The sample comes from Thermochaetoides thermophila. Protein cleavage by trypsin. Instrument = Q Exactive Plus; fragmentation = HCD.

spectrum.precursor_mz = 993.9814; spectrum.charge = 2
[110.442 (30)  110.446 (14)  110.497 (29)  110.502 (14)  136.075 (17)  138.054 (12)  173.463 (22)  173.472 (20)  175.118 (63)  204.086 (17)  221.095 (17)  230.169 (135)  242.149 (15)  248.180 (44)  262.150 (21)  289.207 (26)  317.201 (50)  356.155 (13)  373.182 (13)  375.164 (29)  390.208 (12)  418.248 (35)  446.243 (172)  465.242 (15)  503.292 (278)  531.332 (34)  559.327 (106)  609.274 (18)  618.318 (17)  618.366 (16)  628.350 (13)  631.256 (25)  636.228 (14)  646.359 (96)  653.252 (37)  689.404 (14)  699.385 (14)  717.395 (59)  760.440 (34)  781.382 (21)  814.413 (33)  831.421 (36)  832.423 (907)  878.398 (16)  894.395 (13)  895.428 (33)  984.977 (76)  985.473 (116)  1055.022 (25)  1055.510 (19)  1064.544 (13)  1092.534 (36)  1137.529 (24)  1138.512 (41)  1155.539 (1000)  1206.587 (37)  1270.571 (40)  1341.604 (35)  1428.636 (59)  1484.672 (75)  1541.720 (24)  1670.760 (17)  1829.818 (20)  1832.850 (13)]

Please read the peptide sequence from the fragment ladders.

The precursor at m/z 993.9814, charge 2+, has a neutral mass of 1985.948 Da.

y ladder, read from the C-terminal end, beginning with water plus a proton (19.018):
y1 175.118: +156.100 = R
y2 262.150: +87.032 = S
y3 390.208: +128.058 = Q
y4 503.292: +113.084 = L/I
y5 618.318: +115.026 = D
y6 781.382: +163.064 = Y
y7 895.428: +114.046 = N
y9 1155.539: +260.111 = a gap, perhaps L/I + M(+15.99), or P + Y
y10 1270.571: +115.032 = D
y11 1341.604: +71.033 = A
y12 1428.636: +87.032 = S
y13 1541.720: +113.084 = L/I
y14 1670.760: +129.040 = E
Final y -> MH+: 316.20 = S with the terminal +229.16

b series, read from the N-terminus, beginning at a proton (1.007):
b1 317.201: +316.194 = S with the terminal +229.16
b2 446.243: +129.042 = E
b3 559.327: +113.084 = L/I
b4 646.359: +87.032 = S
b5 717.395: +71.036 = A
b6 832.423: +115.028 = D
b8 1092.534: +260.111 = a gap, perhaps L/I + M(+15.99), or P + Y
b9 1206.587: +114.053 = N
b11 1484.672: +278.085 = a gap, perhaps D + Y, or M + M(+15.99)

These steps get as far as (tmt)-SELSAD<gap 260.111>NYDLQSR, leaving the gaps open. Leu and Ile weigh the same, so both are written L.

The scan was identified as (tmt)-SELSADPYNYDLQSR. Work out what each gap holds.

260.111: PY, 260.116 by calculation
The peptide's calculated mass is 1985.953 Da.

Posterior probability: 99%
Peak labels:
| m/z | ion |
|---|---|
| 136.075 | immonium Y |
| 175.118 | y1 |
| 230.169 | cleaved tag |
| 242.149 | int(LQ) |
| 262.150 | y2 |
| 289.207 | a1 |
| 317.201 | b1 |
| 373.182 | y3-17 |
| 375.164 | int(PYN) |
| 390.208 | y3 |
| 418.248 | a2 |
| 446.243 | b2 |
| 503.292 | y4 |
| 531.332 | a3 |
| 559.327 | b3 |
| 618.318 | y5 |
| 618.366 | a4 |
| 628.350 | b4-18 |
| 646.359 | b4 |
| 653.252 | int(PYNYD) |
| 689.404 | a5 |
| 699.385 | b5-18 |
| 717.395 | b5 |
| 781.382 | y6 |
| 814.413 | b6-18 |
| 832.423 | b6 |
| 878.398 | y7-17 |
| 895.428 | y7 |
| 984.977 | p-18(2+) |
| 985.473 | p-17(2+) |
| 1064.544 | a8 |
| 1092.534 | b8 |
| 1137.529 | y9-18 |
| 1138.512 | y9-17 |
| 1155.539 | y9 |
| 1206.587 | b9 |
| 1270.571 | y10 |
| 1341.604 | y11 |
| 1428.636 | y12 |
| 1484.672 | b11 |
| 1541.720 | y13 |
| 1670.760 | y14 |